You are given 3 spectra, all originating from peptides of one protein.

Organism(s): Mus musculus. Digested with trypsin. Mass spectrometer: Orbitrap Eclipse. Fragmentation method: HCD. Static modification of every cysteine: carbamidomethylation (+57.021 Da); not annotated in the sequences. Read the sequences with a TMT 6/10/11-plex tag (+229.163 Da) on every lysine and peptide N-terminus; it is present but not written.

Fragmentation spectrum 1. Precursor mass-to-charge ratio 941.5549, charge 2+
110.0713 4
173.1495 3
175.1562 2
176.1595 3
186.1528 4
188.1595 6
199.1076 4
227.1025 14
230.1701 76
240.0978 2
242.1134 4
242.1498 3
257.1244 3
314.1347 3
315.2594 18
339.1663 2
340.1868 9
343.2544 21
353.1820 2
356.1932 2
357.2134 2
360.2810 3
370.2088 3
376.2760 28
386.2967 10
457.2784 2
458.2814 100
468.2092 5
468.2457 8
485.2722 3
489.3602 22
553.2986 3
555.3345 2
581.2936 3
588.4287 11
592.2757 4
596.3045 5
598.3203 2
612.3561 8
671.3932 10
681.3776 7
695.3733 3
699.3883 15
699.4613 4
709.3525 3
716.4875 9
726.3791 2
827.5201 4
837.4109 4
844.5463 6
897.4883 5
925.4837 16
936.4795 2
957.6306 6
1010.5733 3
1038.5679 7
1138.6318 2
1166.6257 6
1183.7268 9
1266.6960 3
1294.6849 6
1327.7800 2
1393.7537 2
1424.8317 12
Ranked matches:
#1 LDPGSPELQQVLK (confidence 99%)
What each peak is:
ion	m/z
internal PE-CO	199.1076
internal PE	227.1025
intact tag	230.1701
internal PGS	242.1134
internal LQ	242.1498
internal QQ	257.1244
internal SPE	314.1347
a1	315.2594
internal PGSP	339.1663
internal PEL	340.1868
b1	343.2544
internal QQV	356.1932
internal LQQ	370.2088
y1	376.2760
b2	458.2814
internal PGSPE	468.2092
internal PELQ	468.2457
y2	489.3602
b3	555.3345
internal PGSPEL	581.2936
y3	588.4287
internal PELQQ	596.3045
b4	612.3561
a5	671.3932
b5-H2O	681.3776
internal PELQQV	695.3733
b5	699.3883
y4-NH3	699.4613
y4	716.4875
y5-NH3	827.5201
y5	844.5463
a7	897.4883
b7	925.4837
y6	957.6306
a8	1010.5733
b8	1038.5679
a9	1138.6318
b9	1166.6257
y8	1183.7268
a10	1266.6960
b10	1294.6849
y10	1327.7800
b11	1393.7537
y11	1424.8317

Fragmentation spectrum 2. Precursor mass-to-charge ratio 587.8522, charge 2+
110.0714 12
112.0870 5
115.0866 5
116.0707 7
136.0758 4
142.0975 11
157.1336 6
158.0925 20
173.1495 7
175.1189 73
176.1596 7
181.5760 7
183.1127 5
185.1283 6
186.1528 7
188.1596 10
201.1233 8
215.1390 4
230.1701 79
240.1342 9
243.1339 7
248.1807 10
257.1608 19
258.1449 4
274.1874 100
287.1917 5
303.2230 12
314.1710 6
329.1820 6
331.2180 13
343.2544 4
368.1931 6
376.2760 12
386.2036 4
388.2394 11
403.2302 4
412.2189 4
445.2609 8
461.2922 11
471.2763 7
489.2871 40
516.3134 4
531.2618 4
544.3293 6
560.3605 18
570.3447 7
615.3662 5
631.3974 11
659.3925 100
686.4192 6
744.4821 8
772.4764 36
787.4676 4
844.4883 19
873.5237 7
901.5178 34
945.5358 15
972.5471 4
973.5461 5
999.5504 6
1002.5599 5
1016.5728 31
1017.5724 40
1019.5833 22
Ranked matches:
#1 TGTVALEVR (confidence 99%)
What each peak is:
ion	m/z
immonium R-NH3	112.0870
internal AL-CO	157.1336
y1-NH3	158.0925
y1	175.1189
internal TV-H2O	183.1127
internal AL	185.1283
internal TV	201.1233
internal LE-CO	215.1390
intact tag	230.1701
internal GTV-H2O	240.1342
internal LE	243.1339
y2-NH3	257.1608
internal GTV	258.1449
y2	274.1874
a1	303.2230
internal ALE	314.1710
internal GTVA	329.1820
b1	331.2180
y3-NH3	386.2036
b2	388.2394
y3	403.2302
a3	461.2922
b3-H2O	471.2763
b3	489.2871
y4	516.3134
b4-H2O	570.3447
a5	631.3974
b5	659.3925
y6	686.4192
a6	744.4821
b6	772.4764
y7	787.4676
y8	844.4883
a7	873.5237
b7	901.5178

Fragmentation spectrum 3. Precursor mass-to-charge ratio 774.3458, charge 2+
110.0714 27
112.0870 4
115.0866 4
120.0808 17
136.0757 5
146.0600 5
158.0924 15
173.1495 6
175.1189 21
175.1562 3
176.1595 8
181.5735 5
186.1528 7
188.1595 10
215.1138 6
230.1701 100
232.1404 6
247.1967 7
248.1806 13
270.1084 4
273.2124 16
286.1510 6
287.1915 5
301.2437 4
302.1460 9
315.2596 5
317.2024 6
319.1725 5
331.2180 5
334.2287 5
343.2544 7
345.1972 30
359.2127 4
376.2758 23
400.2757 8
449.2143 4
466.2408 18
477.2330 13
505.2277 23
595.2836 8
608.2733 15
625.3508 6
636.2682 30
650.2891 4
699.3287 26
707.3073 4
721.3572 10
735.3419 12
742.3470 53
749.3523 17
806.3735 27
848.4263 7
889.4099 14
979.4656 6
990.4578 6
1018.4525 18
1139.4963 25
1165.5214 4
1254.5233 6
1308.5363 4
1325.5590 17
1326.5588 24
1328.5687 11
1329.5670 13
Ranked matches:
#1 DCMLGM[Oxidation]EFSGR (confidence 99%)
What each peak is:
ion	m/z
immonium R-NH3	112.0870
immonium F	120.0808
y1-NH3	158.0924
y1	175.1189
y2-NH3	215.1138
intact tag	230.1701
y2	232.1404
y3-NH3	302.1460
a1	317.2024
y3	319.1725
b1	345.1972
y4-NH3	449.2143
y4	466.2408
a2	477.2330
b2	505.2277
y5	595.2836
a3	608.2733
b3	636.2682
a4	721.3572
y7-CH4SO	735.3419
precursor-CH4SO++	742.3470
b4	749.3523
b5	806.3735
y8-CH4SO	848.4263
b6-CH4SO	889.4099
y9-CH4SO	979.4656
b7-CH4SO	1018.4525
y10-CH4SO	1139.4963
b8-CH4SO	1165.5214

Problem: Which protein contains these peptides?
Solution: Fatty acid synthase (Fasn, P19096).